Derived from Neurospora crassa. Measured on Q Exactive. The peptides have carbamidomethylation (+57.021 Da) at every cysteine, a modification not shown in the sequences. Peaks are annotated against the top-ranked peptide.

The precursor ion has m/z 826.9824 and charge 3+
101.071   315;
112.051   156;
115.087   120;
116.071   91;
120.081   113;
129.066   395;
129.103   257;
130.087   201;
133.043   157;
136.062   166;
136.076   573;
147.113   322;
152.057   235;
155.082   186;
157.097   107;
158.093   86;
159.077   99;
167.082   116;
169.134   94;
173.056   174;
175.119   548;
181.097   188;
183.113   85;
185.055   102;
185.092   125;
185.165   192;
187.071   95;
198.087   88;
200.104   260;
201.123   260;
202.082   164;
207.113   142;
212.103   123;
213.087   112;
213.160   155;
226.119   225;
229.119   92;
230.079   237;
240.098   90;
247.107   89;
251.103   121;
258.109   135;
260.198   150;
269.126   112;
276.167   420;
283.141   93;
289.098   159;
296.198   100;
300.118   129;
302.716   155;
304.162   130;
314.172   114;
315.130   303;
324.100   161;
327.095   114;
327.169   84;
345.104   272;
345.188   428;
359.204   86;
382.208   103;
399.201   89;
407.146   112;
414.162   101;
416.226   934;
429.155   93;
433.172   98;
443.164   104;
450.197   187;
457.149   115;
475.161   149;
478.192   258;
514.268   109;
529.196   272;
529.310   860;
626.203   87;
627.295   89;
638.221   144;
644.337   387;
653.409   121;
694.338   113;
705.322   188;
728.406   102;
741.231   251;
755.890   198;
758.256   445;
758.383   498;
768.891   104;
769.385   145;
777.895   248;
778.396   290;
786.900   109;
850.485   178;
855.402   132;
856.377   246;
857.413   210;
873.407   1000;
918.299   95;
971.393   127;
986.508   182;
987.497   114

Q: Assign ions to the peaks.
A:
175.12 y1 +R
276.17 y2 +T
443.16 y3 +S(ph)
627.30 y5 +LA
856.38 y7 +ND
971.39 y8 +D
129.07 b2 +GA
200.10 b3 +A
315.13 b4 +D
478.19 b5 +Y
638.22 b6 +C
158.09 y1-NH3
345.19 y3-H3PO4
213.09 y3-H2O++
416.23 y4-H3PO4
529.31 y5-H3PO4
644.34 y6-H3PO4
758.38 y7-H3PO4
873.41 y8-H3PO4
986.51 y9-H3PO4
101.07 a2
450.20 a5
157.10 internal-PS-CO
159.08 internal-AD-CO
167.08 internal-PS-H2O
185.09 internal-PS
187.07 internal-AD
201.12 internal-DI-CO
202.08 internal-DN-CO
229.12 internal-DI
230.08 internal-DN
258.11 internal-AAD
300.12 internal-PSD
324.10 internal-YC
345.10 internal-DND
414.16 internal-PSDN
529.20 internal-PSDND
133.04 C(cam) immonium
136.08 Y immonium
987.50 y9-H3PO4 isotope

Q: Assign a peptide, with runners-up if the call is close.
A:
1. GAADYCPSDNDNDIDNDLAS(ph)TR	high

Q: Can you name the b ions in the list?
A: b2, b3, b4, b5 and b6.

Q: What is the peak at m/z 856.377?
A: The ion at m/z 856.377 is y7, corresponding to the last 7 residues (NDLASTR), charge 1+.

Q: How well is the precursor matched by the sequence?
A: The calculated m/z equals 826.9832; accordingly, the error equals -1.0 ppm.

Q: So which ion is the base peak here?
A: At m/z 873.407: y8-H3PO4, corresponding to the last 8 residues (DNDLASTR), charge 1+ after loss of phosphoric acid.